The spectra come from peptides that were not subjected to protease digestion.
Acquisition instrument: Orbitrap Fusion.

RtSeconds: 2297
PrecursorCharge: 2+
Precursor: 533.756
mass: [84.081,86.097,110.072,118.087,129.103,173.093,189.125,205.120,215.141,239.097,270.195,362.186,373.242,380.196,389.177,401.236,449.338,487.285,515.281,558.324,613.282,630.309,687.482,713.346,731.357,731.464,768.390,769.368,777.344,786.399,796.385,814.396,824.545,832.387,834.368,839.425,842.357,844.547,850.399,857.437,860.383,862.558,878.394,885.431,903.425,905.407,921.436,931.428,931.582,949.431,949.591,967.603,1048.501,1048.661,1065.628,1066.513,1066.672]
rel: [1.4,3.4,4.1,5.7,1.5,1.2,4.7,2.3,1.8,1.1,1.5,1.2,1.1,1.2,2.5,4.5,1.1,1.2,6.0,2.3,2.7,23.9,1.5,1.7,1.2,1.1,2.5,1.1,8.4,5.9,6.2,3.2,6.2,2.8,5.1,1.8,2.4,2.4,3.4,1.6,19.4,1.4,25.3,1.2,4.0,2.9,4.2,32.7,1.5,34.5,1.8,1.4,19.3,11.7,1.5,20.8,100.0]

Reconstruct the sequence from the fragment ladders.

Converting the precursor at m/z 533.756 (2+) to neutral mass gives 1065.497 Da.

Reading the b ions from the N-terminus, with a proton (1.007) as the start:
b2 270.195: +269.188 = a mass that would fit L/I + R
b3 401.236: +131.041 = M
b4 515.281: +114.045 = N
b5 630.309: +115.028 = D
b6 777.344: +147.035 = M(+15.99)
b7 878.394: +101.050 = T
b8 949.431: +71.037 = A
Delta mass, final b ion to full peptide (MH+ minus water): 99.06 = V

Sequence with mass gaps: <269.188>MNDM(ox)TAV.

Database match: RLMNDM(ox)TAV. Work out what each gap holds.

- RL: calculated 269.185, observed 269.188
The whole peptide comes to 1065.495 Da, against 1065.497 measured.

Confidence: 99%
Peaks accounted for:
ion	m/z
y1+	118.087
y2+	189.125
b2+	270.195
b3+	401.236
b4+	515.281
b5+	630.309
b6+	777.344
b6++	389.177
b7+	878.394
b8+	949.431
b5-NH3+	613.282
b6-CH4SO+	713.346
b7-CH4SO+	814.396
b7-H2O+	860.383
b8-CH4SO+	885.431
b8-H2O+	931.428
a3+	373.242
a4+	487.285
a7+	850.399
a8+	921.436
prec+	1066.513
internal TA	173.093
immonium L/I	86.097
Probable co-eluting peptide: ELHKKLLSV, charge 2, m/z 533.84; its peaks: y2+ 205.120, b3+ 380.196, y6+ 687.482, y7+ 824.545, b7+ 862.558, b8+ 949.591